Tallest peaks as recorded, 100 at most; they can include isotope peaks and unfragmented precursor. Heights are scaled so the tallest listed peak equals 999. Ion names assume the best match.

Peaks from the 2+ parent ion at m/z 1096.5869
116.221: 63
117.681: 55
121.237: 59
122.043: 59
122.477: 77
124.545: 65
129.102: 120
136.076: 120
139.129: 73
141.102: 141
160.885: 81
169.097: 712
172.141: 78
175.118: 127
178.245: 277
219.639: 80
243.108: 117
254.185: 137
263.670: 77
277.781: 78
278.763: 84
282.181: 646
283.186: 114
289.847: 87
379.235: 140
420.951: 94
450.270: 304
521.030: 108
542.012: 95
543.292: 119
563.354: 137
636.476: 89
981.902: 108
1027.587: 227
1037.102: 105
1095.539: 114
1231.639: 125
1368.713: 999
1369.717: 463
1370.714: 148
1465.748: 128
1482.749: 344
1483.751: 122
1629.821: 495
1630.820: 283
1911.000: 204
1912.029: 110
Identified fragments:
y1 +R	175.118
y9	1027.587
y12 +PED	1368.713
y13 +N	1482.749
y14 +F	1629.821
y17 +PAI	1911.000
b2 +[Delta:H(2)C(2)]-AA	169.097
b3 +L	282.181
b4 +P	379.235
b5 +A	450.270
b6 +I	563.354
a2	141.102
a3	254.185
internal-PAIFN	543.292
b3 isotope	283.186
y12 isotope	1369.717
y12 2nd isotope	1370.714
y13 isotope	1483.751
y14 isotope	1630.820
Call: [Delta:H(2)C(2)]-AALPAIFNPEDLNALEQALR, about even
Neutral mass: 2191.159 Da

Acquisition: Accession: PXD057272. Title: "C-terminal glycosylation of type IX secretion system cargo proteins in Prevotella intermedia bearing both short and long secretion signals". This one is from Prevotella intermedia ATCC 25611 = DSM 20706. The sample: strain: ATCC 25611; medium: brain-heart infusion and tryptic soy broth with hemin, vitamin K and cysteine; time: 24 h growth. Digestion was done with trypsin. Instrument = Orbitrap Fusion Lumos.